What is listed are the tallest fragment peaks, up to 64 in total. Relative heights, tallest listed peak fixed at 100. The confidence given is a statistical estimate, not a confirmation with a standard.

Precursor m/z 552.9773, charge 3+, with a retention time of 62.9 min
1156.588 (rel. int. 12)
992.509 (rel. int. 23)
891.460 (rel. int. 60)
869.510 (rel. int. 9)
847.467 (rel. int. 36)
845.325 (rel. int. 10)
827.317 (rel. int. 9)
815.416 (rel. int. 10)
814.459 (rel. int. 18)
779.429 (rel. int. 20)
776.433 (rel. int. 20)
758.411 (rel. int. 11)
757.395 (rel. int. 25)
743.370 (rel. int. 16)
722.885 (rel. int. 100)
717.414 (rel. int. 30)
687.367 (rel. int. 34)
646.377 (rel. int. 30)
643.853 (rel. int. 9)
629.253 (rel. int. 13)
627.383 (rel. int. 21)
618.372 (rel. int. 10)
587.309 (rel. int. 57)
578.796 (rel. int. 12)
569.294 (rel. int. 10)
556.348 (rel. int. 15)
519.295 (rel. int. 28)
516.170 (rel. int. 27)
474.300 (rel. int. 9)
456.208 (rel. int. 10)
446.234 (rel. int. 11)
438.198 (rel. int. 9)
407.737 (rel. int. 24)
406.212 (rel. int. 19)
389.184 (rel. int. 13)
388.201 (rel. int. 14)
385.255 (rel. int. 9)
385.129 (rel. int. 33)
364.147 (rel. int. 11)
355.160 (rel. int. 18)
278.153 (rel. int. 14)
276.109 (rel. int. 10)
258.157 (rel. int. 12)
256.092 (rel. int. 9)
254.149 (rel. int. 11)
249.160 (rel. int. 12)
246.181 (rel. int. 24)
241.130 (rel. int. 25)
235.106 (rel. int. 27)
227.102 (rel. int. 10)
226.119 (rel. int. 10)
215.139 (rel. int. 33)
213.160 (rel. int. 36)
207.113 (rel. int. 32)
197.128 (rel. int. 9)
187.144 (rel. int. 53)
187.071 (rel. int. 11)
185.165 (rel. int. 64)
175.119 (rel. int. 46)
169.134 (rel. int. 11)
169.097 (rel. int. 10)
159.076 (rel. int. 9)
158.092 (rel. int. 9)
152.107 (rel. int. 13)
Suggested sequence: VLASLPYRPTNAQAR
Conf.: confident
Formula: C73H121N23O21
Calculated monoisotopic mass: 1655.9107 Da
Mass error: -0.4 ppm
Bonds covered: 7 of 14
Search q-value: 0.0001
Source protein: ATP-dependent DNA helicase RecG (recG, Q5LST5)
Position in protein: 260-274
Taxon: Ruegeria pomeroyi
Precursor neutral mass: 1655.910 Da
Fragment matches:
- 158.09: y1-NH3
- 175.12: y1
- 185.17: a2
- 213.16: b2
- 578.80: y10-NH3 2+
- 587.31: y10 2+
- 643.85: y11 2+
- 687.37: y12 2+
- 722.89: y13 2+
- 757.40: y7
- 779.43: y14 2+
- 1156.59: y10-NH3
Another precursor seems to contribute: LTDGTVIQMK (2+, m/z 553.30): b2 215.14, y2 278.15, y3 406.21, y4 519.30, y7 776.43, y8 891.46, y9 992.51

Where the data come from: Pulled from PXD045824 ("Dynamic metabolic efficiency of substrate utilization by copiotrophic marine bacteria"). The study's record names Alteromonas macleodii and Ruegeria pomeroyi DSS-3. Sample details: strain: DSS-3; material: cells; medium: glucose + acetate. The digestion used trypsin. Measured on Orbitrap Fusion.